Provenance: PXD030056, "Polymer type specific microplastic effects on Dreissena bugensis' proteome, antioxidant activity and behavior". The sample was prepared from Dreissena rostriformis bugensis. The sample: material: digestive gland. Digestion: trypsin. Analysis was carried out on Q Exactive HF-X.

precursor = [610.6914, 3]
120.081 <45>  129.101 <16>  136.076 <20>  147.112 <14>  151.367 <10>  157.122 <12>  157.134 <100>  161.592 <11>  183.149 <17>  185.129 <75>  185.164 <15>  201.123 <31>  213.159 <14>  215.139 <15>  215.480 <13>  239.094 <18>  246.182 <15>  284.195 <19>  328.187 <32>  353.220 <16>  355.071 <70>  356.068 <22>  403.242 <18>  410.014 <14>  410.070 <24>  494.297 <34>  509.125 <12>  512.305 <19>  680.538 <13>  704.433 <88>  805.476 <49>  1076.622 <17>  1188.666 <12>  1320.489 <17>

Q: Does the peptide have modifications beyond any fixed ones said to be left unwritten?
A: No, there is none to report.

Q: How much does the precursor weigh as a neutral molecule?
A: 1829.052 Da; that is (m/z − 1.00728) times 3.

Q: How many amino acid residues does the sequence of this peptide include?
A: 17 residues in total.

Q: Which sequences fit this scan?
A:
#1 AIVLDIEGTITPITFVK - 0.99

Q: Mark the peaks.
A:
a2	157.134
y6	704.433
b2	185.129
y7	805.476
imm F	120.081
y4	494.297
int. VLD	328.187
b5	512.305
b3	284.195
y7^2	403.242
y10	1076.622
y1-H2O	129.101
int. IV-CO	185.164
y2	246.182
int. TI	215.139
int. IV	213.159
y1	147.112
y11-NH3	1188.666

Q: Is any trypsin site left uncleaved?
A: Missed cleavages: none.

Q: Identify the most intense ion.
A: m/z 157.134 corresponds to a2, i.e. the first 2 residues (AI), charge 1+, minus CO.